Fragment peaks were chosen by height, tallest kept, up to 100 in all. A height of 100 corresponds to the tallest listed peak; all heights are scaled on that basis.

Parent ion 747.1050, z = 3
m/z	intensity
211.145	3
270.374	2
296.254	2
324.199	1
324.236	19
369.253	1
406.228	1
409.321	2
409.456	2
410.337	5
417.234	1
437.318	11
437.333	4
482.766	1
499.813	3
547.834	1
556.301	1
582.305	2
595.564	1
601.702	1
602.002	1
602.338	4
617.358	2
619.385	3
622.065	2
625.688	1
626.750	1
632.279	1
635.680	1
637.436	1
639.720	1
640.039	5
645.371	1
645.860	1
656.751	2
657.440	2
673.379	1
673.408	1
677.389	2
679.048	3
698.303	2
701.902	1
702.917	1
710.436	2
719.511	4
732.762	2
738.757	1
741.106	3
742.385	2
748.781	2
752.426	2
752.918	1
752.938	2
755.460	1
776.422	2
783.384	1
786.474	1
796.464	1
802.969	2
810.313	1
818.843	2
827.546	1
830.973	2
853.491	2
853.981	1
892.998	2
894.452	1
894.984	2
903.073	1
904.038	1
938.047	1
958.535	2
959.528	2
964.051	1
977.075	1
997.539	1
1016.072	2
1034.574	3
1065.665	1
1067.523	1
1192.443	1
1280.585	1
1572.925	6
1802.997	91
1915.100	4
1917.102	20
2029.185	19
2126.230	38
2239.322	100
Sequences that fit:
1) LPILPTTTIGSFPQTVELRR: moderate, 75%
Observed mass: 2238.293 Da
Explained peaks: 211.145 is b2, 324.236 is b3, 409.321 is a4, 437.318 is b4, 645.371 is y11 2+, 701.902 is y12 2+, 741.106 is parent-H2O 3+, 752.426 is y13 2+, 755.460 is y6-H2O, 853.491 is y15 2+, 892.998 is y16-H2O 2+, 958.535 is y17 2+, 1802.997 is y16, 2029.185 is y18, 2126.230 is y19, 2239.322 is parent

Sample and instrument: The sample derives from Arabidopsis thaliana. Sample details: material: seedlings; time: 10 days; extract: anti-GFP immunoprecipitation. The enzyme used for digestion was trypsin. Precursors were fragmented using CID; instrument: timsTOF Pro.